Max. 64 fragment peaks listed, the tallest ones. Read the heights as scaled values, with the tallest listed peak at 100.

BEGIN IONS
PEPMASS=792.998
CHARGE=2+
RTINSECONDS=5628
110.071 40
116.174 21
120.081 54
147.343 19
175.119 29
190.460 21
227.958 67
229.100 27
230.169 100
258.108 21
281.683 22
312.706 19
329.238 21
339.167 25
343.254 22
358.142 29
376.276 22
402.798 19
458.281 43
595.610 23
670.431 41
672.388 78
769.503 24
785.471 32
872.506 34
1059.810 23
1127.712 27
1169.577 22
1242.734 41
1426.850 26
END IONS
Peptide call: [TMT6plex]-LDIVVIGSVVVSR, probability 90%
PTMs: a TMT 6/10/11-plex tag on the N-terminus
Chemical formula: C69[13C]4H130N17[15N]O20
Intensity explained: 33%
Protein match: LD30155p (lost, Q9VN21)
Species: Drosophila melanogaster
Precursor neutral mass: 1583.981 Da
Residues the ladder does not order: I3-V4, I6-S12
Fragment matches:
m/z 175.119: y1
m/z 1127.712: y11
m/z 1242.734: y12
m/z 343.254: b1
m/z 458.281: b2
m/z 670.431: b4
m/z 769.503: b5
m/z 230.169: whole tag

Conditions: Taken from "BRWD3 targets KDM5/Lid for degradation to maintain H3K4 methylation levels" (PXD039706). Species sampled: Drosophila melanogaster. The sample: material: embryos; time: 18-24 h after egg laying; extract: anti-HA immunoprecipitation; mixed conditions: BRWD3-HA IP and Oregon-R control IP, 3 replicates each. Enzymatic digestion was performed using trypsin. Note that the data were acquired on Orbitrap Fusion with HCD fragmentation.